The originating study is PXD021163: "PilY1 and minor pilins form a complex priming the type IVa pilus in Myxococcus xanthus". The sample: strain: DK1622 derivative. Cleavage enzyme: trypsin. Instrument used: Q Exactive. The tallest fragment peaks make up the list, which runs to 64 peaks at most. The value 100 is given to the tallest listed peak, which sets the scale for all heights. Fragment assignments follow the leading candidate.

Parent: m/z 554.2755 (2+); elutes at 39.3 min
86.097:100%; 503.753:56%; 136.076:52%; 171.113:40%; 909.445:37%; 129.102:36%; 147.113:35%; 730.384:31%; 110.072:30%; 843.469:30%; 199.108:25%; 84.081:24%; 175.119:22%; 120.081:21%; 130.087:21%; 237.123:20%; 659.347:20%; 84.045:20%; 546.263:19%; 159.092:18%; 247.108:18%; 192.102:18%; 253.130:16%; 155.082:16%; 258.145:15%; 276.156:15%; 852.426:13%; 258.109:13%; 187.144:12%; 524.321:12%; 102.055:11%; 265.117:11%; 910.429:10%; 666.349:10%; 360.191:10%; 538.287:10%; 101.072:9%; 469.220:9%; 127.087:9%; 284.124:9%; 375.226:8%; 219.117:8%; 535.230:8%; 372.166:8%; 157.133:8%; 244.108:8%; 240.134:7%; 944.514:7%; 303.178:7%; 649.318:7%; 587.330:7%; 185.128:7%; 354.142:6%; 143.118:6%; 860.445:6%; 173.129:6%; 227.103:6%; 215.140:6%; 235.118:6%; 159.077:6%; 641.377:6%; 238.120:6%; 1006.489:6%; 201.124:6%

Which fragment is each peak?
147.113 y1 +K; 276.156 y2 +E; 375.226 y3 +V; 538.287 y4 +Y; 666.349 y5 +Q; 852.426 y6 +W; 909.445 y7 +G; 503.753 y8²⁺ +P; 199.108 b2 +TP; 129.102 y1-H2O; 130.087 y1-NH3; 258.145 y2-H2O; 649.318 y5-NH3; 238.120 b3-H2O; 171.113 a2; 372.166 GWQ internal; 469.220 PGWQ internal; 535.230 GWQY internal; 84.045 immonium E-H2O; 84.081 immonium K-NH3; 101.072 immonium Q; 102.055 immonium E; 136.076 immonium Y; 159.092 immonium W

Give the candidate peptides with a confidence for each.
TPGWQYVEK (secure, 99%)
Likely co-fragmented peptide: YTLAINEGAR, 2+, precursor 554.29. Ions: 175.119 y1; 265.117 b2; 303.178 y3; 546.263 y5; 659.347 y6; 730.384 y7; 843.469 y8; 944.514 y9